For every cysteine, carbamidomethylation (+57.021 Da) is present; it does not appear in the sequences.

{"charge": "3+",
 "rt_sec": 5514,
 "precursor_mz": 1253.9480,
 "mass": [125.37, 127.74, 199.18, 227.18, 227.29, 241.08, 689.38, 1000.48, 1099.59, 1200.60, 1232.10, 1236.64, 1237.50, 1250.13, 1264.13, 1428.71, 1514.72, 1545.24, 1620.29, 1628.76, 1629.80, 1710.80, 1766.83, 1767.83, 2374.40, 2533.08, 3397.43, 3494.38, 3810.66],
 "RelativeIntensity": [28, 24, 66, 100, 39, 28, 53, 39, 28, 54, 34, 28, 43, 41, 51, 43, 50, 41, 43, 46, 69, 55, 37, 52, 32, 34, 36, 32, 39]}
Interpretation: LILYNDGDSLQ[Deamidated]YIERDGTESYLTVSSHPNSLMK
How sure: highly likely
Modifications: deamidation on Q11
Precursor mass error: +6.3 ppm
Share of listed intensity explained: 46%
Bond coverage: 9 of 32
Protein match: Serine/threonine-protein kinase PLK1 (PLK1, P53350)
Residues: 442-474
Organism: Homo sapiens
Ion assignments: b2 227.18 | a2 199.18 | y30^2 1710.80 | y11 1200.60 | y6 689.38 | y22^2 1264.13 | y27^2 1514.72 | y29-18^2 1620.29 | y25^2 1428.71 | y9 1000.48 | y10 1099.59

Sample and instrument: Sample from Homo sapiens. Conditions of this sample: material: RNA pull-down eluate; treatment: bait: biotinylated sense HILPS RNA. Enzyme: trypsin. Mass spectrometer Q Exactive, fragmentation HCD.